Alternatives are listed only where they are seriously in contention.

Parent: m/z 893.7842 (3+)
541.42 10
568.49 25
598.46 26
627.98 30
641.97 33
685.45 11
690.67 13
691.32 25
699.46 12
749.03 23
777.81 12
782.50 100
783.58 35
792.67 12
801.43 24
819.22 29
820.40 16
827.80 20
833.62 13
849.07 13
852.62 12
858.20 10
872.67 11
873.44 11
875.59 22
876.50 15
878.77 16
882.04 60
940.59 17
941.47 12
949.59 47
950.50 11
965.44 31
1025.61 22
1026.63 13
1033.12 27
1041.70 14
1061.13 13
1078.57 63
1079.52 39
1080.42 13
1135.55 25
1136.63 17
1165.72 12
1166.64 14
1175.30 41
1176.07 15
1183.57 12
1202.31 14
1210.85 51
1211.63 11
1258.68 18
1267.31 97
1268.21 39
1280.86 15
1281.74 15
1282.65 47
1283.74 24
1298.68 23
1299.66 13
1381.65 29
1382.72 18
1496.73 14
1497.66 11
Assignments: 541.42: y5 | 568.49: b9²⁺ | 598.46: y6 | 641.97: b10²⁺ | 685.45: y7 | 691.32: b11²⁺ | 699.46: y14²⁺ | 749.03: b12²⁺ | 782.50: y8 | 783.58: y8 isotope | 801.43: y16²⁺ | 849.07: y17-H2O²⁺ | 858.20: y17²⁺ | 940.59: b16-H2O²⁺ | 949.59: b16²⁺ | 965.44: b7 | 1025.61: y10 | 1026.63: y10 isotope | 1061.13: b19-H2O²⁺ | 1078.57: b8 | 1079.52: b8 isotope | 1135.55: b9 | 1136.63: b9 isotope | 1175.30: b21²⁺ | 1183.57: y12 | 1210.85: b22²⁺ | 1267.31: b23²⁺ | 1282.65: b10 | 1283.74: b10 isotope | 1298.68: y13 | 1299.66: y13 isotope | 1381.65: b11 | 1382.72: b11 isotope | 1496.73: b12 | 1497.66: b12 isotope
Peptide: [+57.0215]-FFDNRDLLGFVDGTENPSGPIAIK [60%]; else FFDNRD[+57.0215]LLGFVDGTENPSGPIAIK [5%]; else none of these [35%]
Same sequence; the site is what is uncertain.
Neutral mass: 2678.331 Da

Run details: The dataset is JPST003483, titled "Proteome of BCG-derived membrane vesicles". Organism: Mycobacterium tuberculosis variant bovis BCG. The sample: strain: BCG; material: membrane vesicles; extract: SDS-PAGE in-gel tryptic digest. The proteins underwent trypsin digestion. The mass spectrometer used for acquisition was LTQ Orbitrap Velos Pro. Fragment masses are of low resolution, good to about 0.5 m/z.